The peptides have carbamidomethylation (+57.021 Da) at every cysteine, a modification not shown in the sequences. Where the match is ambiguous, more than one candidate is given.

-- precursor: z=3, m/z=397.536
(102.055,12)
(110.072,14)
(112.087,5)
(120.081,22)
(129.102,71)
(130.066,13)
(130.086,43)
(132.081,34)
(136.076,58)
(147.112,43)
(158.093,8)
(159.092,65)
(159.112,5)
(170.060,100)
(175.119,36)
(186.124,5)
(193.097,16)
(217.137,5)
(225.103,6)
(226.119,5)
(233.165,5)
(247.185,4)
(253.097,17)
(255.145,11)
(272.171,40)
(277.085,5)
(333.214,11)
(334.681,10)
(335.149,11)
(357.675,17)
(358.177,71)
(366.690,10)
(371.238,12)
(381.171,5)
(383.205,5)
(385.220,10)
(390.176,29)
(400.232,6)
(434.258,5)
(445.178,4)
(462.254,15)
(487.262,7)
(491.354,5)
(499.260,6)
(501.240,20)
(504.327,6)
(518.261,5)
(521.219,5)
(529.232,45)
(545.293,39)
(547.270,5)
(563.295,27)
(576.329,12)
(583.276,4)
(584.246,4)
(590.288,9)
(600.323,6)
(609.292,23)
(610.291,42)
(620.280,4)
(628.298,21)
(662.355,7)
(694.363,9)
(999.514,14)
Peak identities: 102.055 = immonium E, 112.087 = immonium R-NH3, 136.076 = immonium Y, 158.093 = y1-NH3, 175.119 = y1, 255.145 = y2-NH3, 272.171 = y2, 383.205 = y3-NH3, 400.232 = y3, 501.240 = a4, 529.232 = b4, 563.295 = y4, 610.291 = b5-H2O, 628.298 = b5, 662.355 = y5
What it could be: {"NREEVYQPR": 0.99}
PTMs: none
Molecular formula: C50H79N17O17
Share of listed intensity explained: 29%
Cleavages seen: 5 of 8
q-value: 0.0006
Observed mass: 1189.586 Da

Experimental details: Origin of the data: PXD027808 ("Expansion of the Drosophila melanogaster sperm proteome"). Taxon: Drosophila melanogaster. Sample conditions: strain: w1118; material: sperm from seminal vesicles; time: 7 days old; medium: cornmeal medium. Digested with trypsin. Instrument = Q Exactive.